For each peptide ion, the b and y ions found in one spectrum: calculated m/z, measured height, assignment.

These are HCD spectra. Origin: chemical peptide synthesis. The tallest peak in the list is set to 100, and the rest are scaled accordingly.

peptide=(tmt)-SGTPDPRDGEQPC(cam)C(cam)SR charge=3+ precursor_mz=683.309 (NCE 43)
  681.29	100 y11^2
  687.35	75 b5
  475.27	24 b3
  679.27	19 y5
  175.12	11 y1
  317.20	9 b1
  374.22	9 b2
  993.39	9 y8
  807.32	7 y6
  1108.41	7 y9
  632.76	4 y10^2
  262.15	3 y2
  422.18	3 y3
  582.21	2 y4
  685.33	1 b11^2
  936.37	1 y7

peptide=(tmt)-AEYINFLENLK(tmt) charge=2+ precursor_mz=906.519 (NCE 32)
  430.25	100 b2
  593.31	100 b3
  376.28	99 y1
  1106.64	90 y7
  603.40	80 y3
  706.40	80 b4
  820.44	72 b5
  967.51	67 b6
  732.45	58 y4
  845.53	56 y5
  1209.64	51 b8
  1080.59	45 b7
  301.21	43 b1
  992.60	41 y6
  1219.72	41 y8
  1382.79	38 y9
  489.36	37 y2
  1323.68	34 b9
  1436.76	30 b10
  1511.83	28 y10

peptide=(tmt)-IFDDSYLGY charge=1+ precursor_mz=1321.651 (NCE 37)
  720.38	100 b4
  343.25	48 b1
  807.41	48 b5
  605.35	46 b3
  970.47	19 b6
  490.32	17 b2
  1083.56	4 b7
  1140.58	2 b8
  239.10	1 y2

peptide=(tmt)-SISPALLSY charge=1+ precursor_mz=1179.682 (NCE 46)
  317.20	100 b1
  517.32	38 b3
  430.29	33 b2
  685.41	10 b5
  614.37	5 b4
  182.08	2 y1
  269.11	2 y2

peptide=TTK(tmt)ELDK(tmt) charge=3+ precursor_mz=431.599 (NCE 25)
  491.30	100 y2
  545.85	46 y5^2
  376.28	29 y1
  604.39	25 y3
  689.40	19 b4
  345.21	17 b4^2
  560.36	13 b3
  203.10	11 b2
  733.43	10 y4
  596.37	7 y6^2
  401.75	5 b5^2
  280.68	4 b3^2
  302.70	3 y3^2
  246.15	2 y2^2
  459.26	1 b6^2

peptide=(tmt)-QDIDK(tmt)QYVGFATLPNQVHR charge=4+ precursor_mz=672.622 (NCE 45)
  750.40	100 y6
  593.85	94 b6^2
  120.08	69 Imm-F
  675.38	68 b7^2
  753.42	66 b9^2
  175.12	50 y1
  473.26	43 b2
  751.40	38 y13^2
  701.37	37 b4
  529.82	36 b5^2
  653.35	29 y5
  724.91	27 b8^2
  312.18	17 y2
  826.96	16 b10^2
  358.23	15 b1
  411.25	15 y3
  539.30	14 y4
  863.48	11 y7
  586.34	10 b3
  964.53	10 y8
  375.70	9 y6^2
  862.47	6 b11^2
  1035.57	5 y9
  1165.63	4 y18^2
  1186.68	4 b6
  1188.65	3 b17^2
  1239.66	3 y11
  1058.62	2 b5

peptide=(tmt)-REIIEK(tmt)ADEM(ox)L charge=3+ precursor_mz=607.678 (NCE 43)
  707.43	100 b8^2
  515.31	52 b2
  258.16	44 b2^2
  435.77	32 b5^2
  132.10	28 y1
  771.95	28 b9^2
  314.70	20 b3^2
  614.39	20 b6^2
  870.52	20 b5
  193.64	16 b1^2
  386.27	16 b1
  649.91	12 b7^2
  279.14	8 y2
  371.24	8 b4^2
  741.48	8 b4

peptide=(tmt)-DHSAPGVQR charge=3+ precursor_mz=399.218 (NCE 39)
  345.20	100 b1
  241.63	84 b2^2
  175.12	79 y1
  459.27	68 y4
  556.32	67 y5
  482.26	57 b2
  285.15	21 b3^2
  569.29	17 b3
  278.66	13 y5^2
  402.25	10 y3
  303.18	8 y2
  627.36	7 y6
  714.39	4 y7
  640.33	3 b4
  320.67	2 b4^2

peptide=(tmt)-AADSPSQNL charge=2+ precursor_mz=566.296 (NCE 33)
  574.30	100 b4
  487.27	34 b3
  758.39	30 b6
  886.45	30 b7
  246.14	21 y2
  132.10	4 y1
  1000.49	4 b8
  301.21	3 b1
  372.24	3 b2
  558.29	3 y5
  374.20	2 y3
  671.36	2 b5